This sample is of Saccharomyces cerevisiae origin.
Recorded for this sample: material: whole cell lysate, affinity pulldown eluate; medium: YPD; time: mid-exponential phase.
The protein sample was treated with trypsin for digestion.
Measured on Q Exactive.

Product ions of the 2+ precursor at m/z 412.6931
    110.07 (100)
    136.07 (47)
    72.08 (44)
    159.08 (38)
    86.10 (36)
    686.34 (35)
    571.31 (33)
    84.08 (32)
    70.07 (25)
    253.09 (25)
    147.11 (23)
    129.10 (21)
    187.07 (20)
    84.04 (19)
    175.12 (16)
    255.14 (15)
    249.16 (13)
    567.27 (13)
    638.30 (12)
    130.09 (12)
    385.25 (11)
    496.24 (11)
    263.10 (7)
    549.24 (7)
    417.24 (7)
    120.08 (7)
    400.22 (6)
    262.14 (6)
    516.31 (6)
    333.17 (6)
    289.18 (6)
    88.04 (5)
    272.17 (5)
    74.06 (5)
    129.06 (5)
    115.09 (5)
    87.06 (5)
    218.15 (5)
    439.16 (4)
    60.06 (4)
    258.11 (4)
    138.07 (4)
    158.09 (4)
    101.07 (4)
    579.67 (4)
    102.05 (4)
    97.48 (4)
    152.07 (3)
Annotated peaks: y1 (147.11), y2 (262.14), y3 (333.17), y4 (496.24), y5 (567.27), y6 (638.30), b2 (187.07), b3 (258.11), y1-H2O (129.10), y1-NH3 (130.09), a1 (88.04), a2 (159.08), imm. K-NH3 (84.08), imm. Y (136.07)
First choice: DAAAYADK
How sure: confident
Monoisotopic mass: 823.3712 Da | Precursor error: +0.5 ppm | Bonds covered: 6 of 7 | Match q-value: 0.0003 | Species: Saccharomyces cerevisiae | Measured neutral mass: 823.372 Da